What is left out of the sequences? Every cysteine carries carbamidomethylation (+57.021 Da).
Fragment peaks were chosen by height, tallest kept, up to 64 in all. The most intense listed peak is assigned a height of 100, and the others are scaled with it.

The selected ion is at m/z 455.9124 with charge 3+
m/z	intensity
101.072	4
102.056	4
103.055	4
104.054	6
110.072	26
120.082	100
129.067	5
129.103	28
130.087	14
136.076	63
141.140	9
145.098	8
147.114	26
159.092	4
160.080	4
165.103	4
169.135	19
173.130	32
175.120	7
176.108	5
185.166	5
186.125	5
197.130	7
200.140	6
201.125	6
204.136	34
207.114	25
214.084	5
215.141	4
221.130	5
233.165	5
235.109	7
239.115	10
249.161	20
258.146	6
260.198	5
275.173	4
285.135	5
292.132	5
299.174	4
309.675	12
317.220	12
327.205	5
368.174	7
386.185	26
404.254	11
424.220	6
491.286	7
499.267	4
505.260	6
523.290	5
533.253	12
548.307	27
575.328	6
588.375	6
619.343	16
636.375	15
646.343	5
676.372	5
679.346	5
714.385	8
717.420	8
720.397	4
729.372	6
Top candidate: FTHFLTAGSSIGK
Est. probability: 99%
Other candidates: nothing close
Modified residues: none
Molecular formula: C63H96N16O18
Precursor mass error: +4.8 ppm
Backbone bonds with an ion: 10 of 12
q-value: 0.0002
From protein: Probable electron transfer flavoprotein subunit alpha (CAALFM_C604560WA, A0A1D8PQF9)
Residues: 102-114
Precursor neutral mass: 1364.715 Da
Stretches of unproven order: F1-H3
Annotation:
101.072	4	int(AG-CO)
102.056	4	?
103.055	4	?
104.054	6	?
110.072	26	H immonium
120.082	100	F immonium
129.067	5	int(AG)
129.103	28	y1-H2O
130.087	14	y1-NH3
136.076	63	?
141.140	9	?
145.098	8	?
147.114	26	y1
159.092	4	?
160.080	4	?
165.103	4	?
169.135	19	?
173.130	32	int(SI-CO)
175.120	7	?
176.108	5	?
185.166	5	?
186.125	5	y2-H2O
197.130	7	int(LT-H2O)
200.140	6	?
201.125	6	int(SI)
204.136	34	y2
207.114	25	?
214.084	5	?
215.141	4	int(LT)
221.130	5	a2
233.165	5	?
235.109	7	?
239.115	10	int(TH)
249.161	20	?
258.146	6	int(SIG)
260.198	5	?
275.173	4	?
285.135	5	int(HF)
292.132	5	?
299.174	4	?
309.675	12	?
317.220	12	y3
327.205	5	?
368.174	7	b3-H2O
386.185	26	b3
404.254	11	y4
424.220	6	?
491.286	7	y5
499.267	4	int(THFL)
505.260	6	a4
523.290	5	?
533.253	12	b4
548.307	27	y6
575.328	6	?
588.375	6	?
619.343	16	y7
636.375	15	?
646.343	5	b5
676.372	5	?
679.346	5	?
714.385	8	?
717.420	8	?
720.397	4	y8
729.372	6	b6-H2O

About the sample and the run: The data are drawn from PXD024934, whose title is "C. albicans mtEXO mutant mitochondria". Origin (species): Candida albicans. Conditions of this sample: material: isolated mitochondria; extract: FASP trypsin digest. Digestion protease: trypsin. The instrument in this experiment was LTQ Orbitrap Elite; ions were fragmented by HCD.